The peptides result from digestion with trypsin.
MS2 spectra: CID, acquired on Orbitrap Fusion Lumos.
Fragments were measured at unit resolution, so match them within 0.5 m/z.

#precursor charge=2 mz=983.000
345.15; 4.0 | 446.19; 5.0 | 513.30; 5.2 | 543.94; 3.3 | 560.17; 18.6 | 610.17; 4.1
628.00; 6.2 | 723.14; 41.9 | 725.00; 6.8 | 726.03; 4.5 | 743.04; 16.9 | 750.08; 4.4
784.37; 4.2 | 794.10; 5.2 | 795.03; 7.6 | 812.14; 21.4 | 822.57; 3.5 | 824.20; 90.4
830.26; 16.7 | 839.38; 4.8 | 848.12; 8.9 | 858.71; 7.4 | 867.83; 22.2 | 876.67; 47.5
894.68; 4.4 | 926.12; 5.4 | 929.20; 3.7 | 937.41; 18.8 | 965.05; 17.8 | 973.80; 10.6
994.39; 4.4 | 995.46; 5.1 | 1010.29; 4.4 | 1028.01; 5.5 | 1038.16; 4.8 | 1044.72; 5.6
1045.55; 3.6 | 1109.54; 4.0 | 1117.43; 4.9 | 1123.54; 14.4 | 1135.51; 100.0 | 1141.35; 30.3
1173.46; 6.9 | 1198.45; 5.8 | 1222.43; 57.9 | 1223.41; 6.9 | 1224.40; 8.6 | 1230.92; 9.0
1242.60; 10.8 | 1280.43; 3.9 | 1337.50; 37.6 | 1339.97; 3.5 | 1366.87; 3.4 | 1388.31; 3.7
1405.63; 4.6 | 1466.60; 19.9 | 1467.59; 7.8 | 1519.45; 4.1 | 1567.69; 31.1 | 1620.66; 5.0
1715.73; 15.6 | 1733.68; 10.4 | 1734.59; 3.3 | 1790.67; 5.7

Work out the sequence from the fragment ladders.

Precursor neutral mass is 1963.985 Da (m/z 983.000, charge state 2+).

From the C-terminus, the y series, with water plus one proton (19.018) as its origin:
y ion 345.15: +326.13 = perhaps Y + Y
y ion 446.19: +101.04 = T
y ion 560.17: +113.98 = N
y ion 723.14: +162.97 = Y
y ion 824.20: +101.06 = T
y ion 937.41: +113.21 = L/I
y ion 1135.51: +198.10 = a gap consistent with P + T, or V + V
y ion 1222.43: +86.92 = S
y ion 1337.50: +115.07 = D
y ion 1466.60: +129.10 = E
y ion 1567.69: +101.09 = T
The last y ion falls 397.30 short of MH+, which corresponds to an unread stretch

b-ion series, N-terminus onward, starting at 1.007 (a proton):
b ion 628.00: +626.99 = an unread stretch
b ion 743.04: +115.04 = D
b ion 830.26: +87.22 = S
b ion 1141.35: +311.09 = an unread stretch
b ion 1242.60: +101.25 = T
b ion 1405.63: +163.03 = Y
b ion 1519.45: +113.82 = N
b ion 1620.66: +101.21 = T
b ion 1733.68: +113.02 = L/I
b ion 1790.67: +56.99 = G
Mass difference, last b ion to MH+ minus H2O: 156.31 = R

The steps fix {397.30}TEDS{198.10}LTYNTLGR, where a mass stands for residues that they leave open. L = Leu or Ile.

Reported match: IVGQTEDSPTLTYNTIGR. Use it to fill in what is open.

397.30: IVGQ, 397.233 by calculation
198.10: PT, 198.100 by calculation
Total: 1963.985 Da calculated, 1963.985 Da from the precursor.

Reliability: 0.99
Fragment assignments: 345.15 -> y3 | 446.19 -> y4 | 560.17 -> y5 | 610.17 -> b6-H2O | 628.00 -> b6 | 723.14 -> y6 | 743.04 -> b7 | 784.37 -> y14^2 | 812.14 -> b8-H2O | 824.20 -> y7 | 830.26 -> b8 | 848.12 -> y15^2 | 867.83 -> y16-H2O^2 | 876.67 -> y16^2 | 937.41 -> y8 | 973.80 -> p-H2O^2 | 1010.29 -> b10-H2O | 1117.43 -> y10-H2O | 1123.54 -> b11-H2O | 1135.51 -> y10 | 1141.35 -> b11 | 1222.43 -> y11 | 1223.41 -> y11 M+1 | 1224.40 -> b12-H2O | 1242.60 -> b12 | 1337.50 -> y12 | 1405.63 -> b13 | 1466.60 -> y13 | 1467.59 -> y13 M+1 | 1519.45 -> b14 | 1567.69 -> y14 | 1620.66 -> b15 | 1715.73 -> b16-H2O | 1733.68 -> b16 | 1790.67 -> b17